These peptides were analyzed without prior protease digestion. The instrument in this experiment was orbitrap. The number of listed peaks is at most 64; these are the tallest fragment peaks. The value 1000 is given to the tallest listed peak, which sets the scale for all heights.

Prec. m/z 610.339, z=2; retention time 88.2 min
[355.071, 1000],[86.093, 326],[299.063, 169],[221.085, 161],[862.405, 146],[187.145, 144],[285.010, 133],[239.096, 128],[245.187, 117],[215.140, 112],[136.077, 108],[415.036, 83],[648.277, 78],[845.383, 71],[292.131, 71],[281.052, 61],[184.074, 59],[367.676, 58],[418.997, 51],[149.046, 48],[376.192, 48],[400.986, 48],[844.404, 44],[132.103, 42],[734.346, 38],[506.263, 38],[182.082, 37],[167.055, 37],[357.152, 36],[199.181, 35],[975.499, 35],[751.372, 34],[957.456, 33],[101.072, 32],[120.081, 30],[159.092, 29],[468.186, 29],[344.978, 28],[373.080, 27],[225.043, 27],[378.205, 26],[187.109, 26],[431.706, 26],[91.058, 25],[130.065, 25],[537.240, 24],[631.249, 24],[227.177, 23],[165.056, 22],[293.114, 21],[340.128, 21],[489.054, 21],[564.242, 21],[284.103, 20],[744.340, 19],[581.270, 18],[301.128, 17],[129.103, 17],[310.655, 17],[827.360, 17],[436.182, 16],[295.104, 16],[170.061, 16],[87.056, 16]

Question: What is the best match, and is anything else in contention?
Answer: TLYQGGNQLLL, secure

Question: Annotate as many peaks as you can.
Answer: Imm-N = 87.056, Imm-Q = 101.072, y1 = 132.103, Imm-Y = 136.077, a2 = 187.145, b2 = 215.140, y2-H2O = 227.177, y2 = 245.187, QGGN internal = 357.152, b3 = 378.205, b4 = 506.263, b7 = 734.346, b8-H2O = 844.404, b8-NH3 = 845.383, b8 = 862.405, b9 = 975.499

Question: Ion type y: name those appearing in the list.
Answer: y1 and y2.